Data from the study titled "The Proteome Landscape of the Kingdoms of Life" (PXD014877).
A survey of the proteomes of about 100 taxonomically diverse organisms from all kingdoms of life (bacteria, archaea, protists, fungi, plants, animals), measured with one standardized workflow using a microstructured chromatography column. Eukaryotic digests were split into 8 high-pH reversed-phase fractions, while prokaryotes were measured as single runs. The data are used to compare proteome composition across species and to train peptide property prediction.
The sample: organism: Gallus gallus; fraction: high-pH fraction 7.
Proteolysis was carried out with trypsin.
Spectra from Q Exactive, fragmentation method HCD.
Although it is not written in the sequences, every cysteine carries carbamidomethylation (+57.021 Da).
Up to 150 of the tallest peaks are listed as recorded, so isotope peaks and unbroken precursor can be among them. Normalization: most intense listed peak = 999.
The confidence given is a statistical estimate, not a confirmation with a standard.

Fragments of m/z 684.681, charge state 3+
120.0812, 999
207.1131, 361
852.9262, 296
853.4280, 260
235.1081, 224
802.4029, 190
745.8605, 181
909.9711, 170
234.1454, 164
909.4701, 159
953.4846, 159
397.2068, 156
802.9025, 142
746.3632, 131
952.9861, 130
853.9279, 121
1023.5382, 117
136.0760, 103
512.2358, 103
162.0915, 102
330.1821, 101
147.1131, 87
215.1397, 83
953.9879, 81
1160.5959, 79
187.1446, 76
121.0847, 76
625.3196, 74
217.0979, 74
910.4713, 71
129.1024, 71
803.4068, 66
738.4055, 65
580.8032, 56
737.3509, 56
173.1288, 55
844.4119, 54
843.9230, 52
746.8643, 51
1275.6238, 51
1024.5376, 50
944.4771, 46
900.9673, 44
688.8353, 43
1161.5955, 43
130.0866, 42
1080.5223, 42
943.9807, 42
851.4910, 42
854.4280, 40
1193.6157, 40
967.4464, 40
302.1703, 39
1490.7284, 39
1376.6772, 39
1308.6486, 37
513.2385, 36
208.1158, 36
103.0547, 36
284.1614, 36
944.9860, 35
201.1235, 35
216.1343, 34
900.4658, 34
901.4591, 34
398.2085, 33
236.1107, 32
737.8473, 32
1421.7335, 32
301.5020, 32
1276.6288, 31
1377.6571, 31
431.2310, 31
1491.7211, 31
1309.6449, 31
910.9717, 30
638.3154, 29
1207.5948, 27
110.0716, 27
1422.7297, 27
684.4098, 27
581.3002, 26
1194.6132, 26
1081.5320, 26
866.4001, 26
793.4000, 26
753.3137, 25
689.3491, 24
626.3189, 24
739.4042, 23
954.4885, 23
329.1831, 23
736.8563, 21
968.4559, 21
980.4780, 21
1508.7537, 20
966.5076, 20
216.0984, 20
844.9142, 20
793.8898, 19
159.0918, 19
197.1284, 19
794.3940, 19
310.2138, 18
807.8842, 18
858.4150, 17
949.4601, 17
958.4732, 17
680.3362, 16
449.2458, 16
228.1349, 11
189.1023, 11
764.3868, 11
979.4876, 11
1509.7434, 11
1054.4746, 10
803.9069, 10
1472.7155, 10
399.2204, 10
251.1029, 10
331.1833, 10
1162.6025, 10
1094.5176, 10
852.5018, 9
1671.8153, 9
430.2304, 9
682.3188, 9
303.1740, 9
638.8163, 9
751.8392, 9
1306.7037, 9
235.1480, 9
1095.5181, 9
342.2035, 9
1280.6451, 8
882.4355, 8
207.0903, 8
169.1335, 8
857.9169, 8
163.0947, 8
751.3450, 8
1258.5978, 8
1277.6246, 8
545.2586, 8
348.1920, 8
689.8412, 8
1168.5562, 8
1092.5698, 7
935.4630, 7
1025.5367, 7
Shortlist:
1) FSLTLNTDHGDILLDYSK (prob. 0.99)
Theoretical neutral mass: 2051.0211 Da
Matched intensity: 86%
Cleavages seen: 17 of 17
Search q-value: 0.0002
Peak annotations: 120.0812 [imm(F)]; 207.1131 [a(2)]; 852.9262 [y(15)^2]; 853.4280 [y(15)^2 isotope]; 235.1081 [b(2)]; 802.4029 [y(14)^2]; 745.8605 [y(13)^2]; 909.9711 [y(16)^2 isotope]; 234.1454 [y(2)]; 909.4701 [y(16)^2]; 953.4846 [y(17)^2 isotope]; 397.2068 [y(3)]; 802.9025 [y(14)^2 isotope]; 746.3632 [y(13)^2 isotope]; 952.9861 [y(17)^2]; 853.9279 [y(15)^2 2nd isotope]; 1023.5382 [y(9)]; 136.0760 [imm(Y)]; 512.2358 [y(4)]; 330.1821 [b(3)-18]; 147.1131 [y(1)]; 215.1397 [LT internal]; 953.9879 [y(17)^2 2nd isotope]; 1160.5959 [y(10)]; 187.1446 [LT-28 internal]; 121.0847 [imm(F) isotope]; 625.3196 [y(5)]; 217.0979 [b(2)-18]; 910.4713 [y(16)^2 2nd isotope]; 129.1024 [y(1)-18]; 803.4068 [y(14)^2 2nd isotope]; 738.4055 [y(6)]; 580.8032 [y(10)^2]; 737.3509 [y(13)-17^2]; 173.1288 [SL-28 internal]; 844.4119 [y(15)-17^2]; 843.9230 [y(15)-18^2]; 746.8643 [y(13)^2 2nd isotope]; 1275.6238 [y(11)]; 1024.5376 [y(9) isotope]; 944.4771 [y(17)-18^2 isotope]; 900.9673 [y(16)-18^2 isotope]; 688.8353 [y(12)^2]; 1161.5955 [y(10) isotope]; 130.0866 [y(1)-17]; 943.9807 [y(17)-18^2]; 851.4910 [y(7)]; 854.4280 [y(15)^2 3rd isotope]; 302.1703 [SLT internal]; 1376.6772 [y(12)]; 513.2385 [y(4) isotope]; 208.1158 [a(2) isotope]; 284.1614 [SLT-18 internal]; 944.9860 [y(17)-18^2 2nd isotope]; 201.1235 [SL internal]; 216.1343 [y(2)-18]; 900.4658 [y(16)-18^2]; 398.2085 [y(3) isotope]; 236.1107 [b(2) isotope]; 737.8473 [y(13)-17^2 isotope]; 1276.6288 [y(11) isotope]; 431.2310 [b(4)-18]; 910.9717 [y(16)^2 3rd isotope]; 638.3154 [y(11)^2]; 110.0716 [imm(H)]; 581.3002 [y(10)^2 isotope]; 793.4000 [y(14)-18^2]; 626.3189 [y(5) isotope]; 739.4042 [y(6) isotope]; 954.4885 [y(17)^2 3rd isotope]; 329.1831 [TLN internal]; 736.8563 [y(13)-18^2]; 966.5076 [y(8)]; 216.0984 [NT internal]; 844.9142 [y(15)-17^2 isotope]; 793.8898 [y(14)-17^2]; 197.1284 [LT-18 internal]; 794.3940 [y(14)-17^2 isotope]; 228.1349 [LN internal]; 803.9069 [y(14)^2 3rd isotope]; 1472.7155 [y(13)-18]; 251.1029 [YS internal]; 331.1833 [b(3)-18 isotope]; 1162.6025 [y(10) 2nd isotope]; 852.5018 [y(7) isotope]; 430.2304 [TLNT internal]; 303.1740 [SLT internal isotope]; 638.8163 [y(11)^2 isotope]; 235.1480 [y(2) isotope]; 342.2035 [DIL internal]; 1258.5978 [y(11)-17]; 1277.6246 [y(11) 2nd isotope]; 348.1920 [b(3)]; 1025.5367 [y(9) 2nd isotope]